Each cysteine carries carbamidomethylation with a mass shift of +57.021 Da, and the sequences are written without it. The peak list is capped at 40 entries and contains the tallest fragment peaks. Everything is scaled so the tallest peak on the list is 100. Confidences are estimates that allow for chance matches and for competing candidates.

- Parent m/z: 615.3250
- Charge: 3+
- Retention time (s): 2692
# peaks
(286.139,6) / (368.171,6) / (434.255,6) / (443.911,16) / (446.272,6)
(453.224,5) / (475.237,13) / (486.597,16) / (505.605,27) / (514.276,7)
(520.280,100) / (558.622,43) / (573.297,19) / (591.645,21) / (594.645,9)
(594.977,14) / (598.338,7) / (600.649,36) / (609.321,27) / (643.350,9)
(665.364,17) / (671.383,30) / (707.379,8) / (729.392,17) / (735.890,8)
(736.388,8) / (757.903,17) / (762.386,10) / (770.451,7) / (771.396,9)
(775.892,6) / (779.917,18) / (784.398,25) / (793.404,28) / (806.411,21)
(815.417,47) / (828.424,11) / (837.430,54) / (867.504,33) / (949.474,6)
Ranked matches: no reliable match

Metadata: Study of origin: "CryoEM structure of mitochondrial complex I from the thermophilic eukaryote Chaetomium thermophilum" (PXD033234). The sample was prepared from Thermochaetoides thermophila. Sample conditions: material: purified mitochondrial complex I. Enzyme: trypsin. Fragmentation was carried out by HCD, with Orbitrap Fusion Lumos as the instrument.